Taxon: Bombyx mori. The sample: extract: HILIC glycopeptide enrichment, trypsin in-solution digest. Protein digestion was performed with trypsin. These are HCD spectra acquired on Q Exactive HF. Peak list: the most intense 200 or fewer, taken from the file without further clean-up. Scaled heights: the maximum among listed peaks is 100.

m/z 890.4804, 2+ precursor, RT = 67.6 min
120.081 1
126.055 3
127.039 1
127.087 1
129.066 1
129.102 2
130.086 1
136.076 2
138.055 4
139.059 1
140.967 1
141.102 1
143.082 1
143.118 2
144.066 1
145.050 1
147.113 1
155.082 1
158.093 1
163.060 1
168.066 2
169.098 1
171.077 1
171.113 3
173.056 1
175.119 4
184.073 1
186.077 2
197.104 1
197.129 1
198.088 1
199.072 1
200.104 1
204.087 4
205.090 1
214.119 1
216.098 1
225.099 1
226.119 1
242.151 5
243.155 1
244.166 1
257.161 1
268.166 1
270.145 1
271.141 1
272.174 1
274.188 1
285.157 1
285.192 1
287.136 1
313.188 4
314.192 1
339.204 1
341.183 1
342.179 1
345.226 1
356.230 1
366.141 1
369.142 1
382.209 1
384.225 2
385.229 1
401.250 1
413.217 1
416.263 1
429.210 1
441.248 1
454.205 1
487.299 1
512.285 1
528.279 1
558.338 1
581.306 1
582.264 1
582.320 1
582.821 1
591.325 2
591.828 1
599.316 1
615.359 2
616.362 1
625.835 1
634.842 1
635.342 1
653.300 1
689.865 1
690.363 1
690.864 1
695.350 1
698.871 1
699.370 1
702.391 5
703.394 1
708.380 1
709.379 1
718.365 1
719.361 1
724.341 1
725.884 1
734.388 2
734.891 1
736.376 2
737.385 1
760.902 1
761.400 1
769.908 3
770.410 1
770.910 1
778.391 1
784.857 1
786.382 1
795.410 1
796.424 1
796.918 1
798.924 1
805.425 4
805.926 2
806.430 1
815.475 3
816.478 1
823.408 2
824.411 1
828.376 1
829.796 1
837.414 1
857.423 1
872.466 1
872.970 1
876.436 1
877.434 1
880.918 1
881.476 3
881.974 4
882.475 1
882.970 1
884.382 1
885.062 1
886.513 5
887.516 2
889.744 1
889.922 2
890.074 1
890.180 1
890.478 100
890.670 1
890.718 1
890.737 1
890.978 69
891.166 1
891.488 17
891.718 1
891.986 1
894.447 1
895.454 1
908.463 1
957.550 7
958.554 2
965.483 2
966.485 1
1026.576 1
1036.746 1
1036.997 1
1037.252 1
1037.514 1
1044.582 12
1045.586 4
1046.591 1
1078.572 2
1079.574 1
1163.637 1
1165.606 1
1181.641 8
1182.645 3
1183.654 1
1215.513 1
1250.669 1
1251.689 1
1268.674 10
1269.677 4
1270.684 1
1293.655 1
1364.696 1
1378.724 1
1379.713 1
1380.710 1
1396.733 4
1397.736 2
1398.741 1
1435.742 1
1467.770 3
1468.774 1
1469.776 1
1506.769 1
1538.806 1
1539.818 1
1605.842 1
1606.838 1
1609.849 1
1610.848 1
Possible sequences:
#1 AVAAAQSHSAAISGAAAAVR, very high, 99%
Modifications: none
Share of listed intensity explained: 67%
Bonds covered: 18 of 19
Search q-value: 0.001
Protein's organism: Bombyx mori
Peaks accounted for: 890.478 (p 2+); 1044.582 (y12); 1268.674 (y14); 1181.641 (y13); 957.550 (y11); 702.391 (y8); 886.513 (y10); 242.151 (b3); 1045.586 (y12 13C); 1269.677 (y14 13C); 1396.733 (y15); 175.119 (y1); 313.188 (b4); 805.425 (y18 2+); 881.974 (p-NH3 2+); 1182.645 (y13 13C); 815.475 (y9); 881.476 (p-H2O 2+); 1467.770 (y16); 769.908 (y17 2+); 171.113 (b2); 143.118 (a2); 384.225 (b5); 805.926 (y18 2+ 13C); 734.388 (y16 2+); 823.408 (b9); 965.483 (b11); 1397.736 (y15 13C); 958.554 (y11 13C); 887.516 (y10 13C); 1078.572 (b12); 591.325 (y13 2+); 615.359 (y7); 736.376 (b8); 285.157 (int. AAAA); 1468.774 (y16 13C); 770.410 (y17 2+ 13C); 703.394 (y8 13C); 882.475 (p-NH3 2+ 13C); 690.363 (y15-NH3 2+); 894.447 (b10); 718.365 (b17 2+); 698.871 (y15 2+); 708.380 (a8); 356.230 (a5); 599.316 (b7); 734.891 (y16 2+ 13C); 285.192 (a4); 225.099 (int. SH); 689.865 (y15-H2O 2+); 634.842 (y14 2+); 214.119 (int. AAA); 876.436 (b10-H2O); 816.478 (y9 13C); 1538.806 (y17); 512.285 (b6); 882.970 (p-NH3 2+ 13C2); 143.082 (int. AA); 966.485 (b11 13C); 1250.669 (y14-H2O); 1270.684 (y14 13C2); 342.179 (int. AAAQ); 1379.713 (y15-NH3); 200.104 (int. AQ); 796.424 (y18-H2O 2+); 1539.818 (y17 13C); 487.299 (y5); 824.411 (b9 13C); 416.263 (y4); 345.226 (y3); 1079.574 (b12 13C); 591.828 (y13 2+ 13C); 1609.849 (y18); 1046.591 (y12 13C2); 806.430 (y18 2+ 13C2); 257.161 (y2-NH3); 582.320 (y13-H2O 2+); 1293.655 (b15); 271.141 (int. AAQ); 1183.654 (y13 13C2); 1378.724 (y15-H2O); 1435.742 (b17); 1165.606 (b13); 699.370 (y15 2+ 13C); 1398.741 (y15 13C2); 635.342 (y14 2+ 13C); 1026.576 (y12-H2O); 216.098 (int. QS); 274.188 (y2); 895.454 (b10 13C); 1605.842 (b19); 737.385 (b8 13C); 770.910 (y17 2+ 13C2); 1610.848 (y18 13C); 795.410 (a9); 1380.710 (y15-NH3 13C); 158.093 (y1-NH3); 625.835 (y14-H2O 2+); 581.306 (b7-H2O); 287.136 (int. AQS); 558.338 (y6); 314.192 (b4 13C); 1364.696 (b16); 761.400 (y17-NH3 2+); 1606.838 (b19 13C); 760.902 (y17-H2O 2+); 243.155 (b3 13C); 129.066 (int. GA); 1506.769 (b18); 616.362 (y7 13C); 385.229 (b5 13C); 1163.637 (y13-H2O); 690.864 (y15-NH3 2+ 13C); 197.104 (int. SH-CO); 198.088 (int. QS-H2O); 877.434 (b10-H2O 13C); 709.379 (a8 13C); 1469.776 (y16 13C2); 582.821 (y13-H2O 2+ 13C)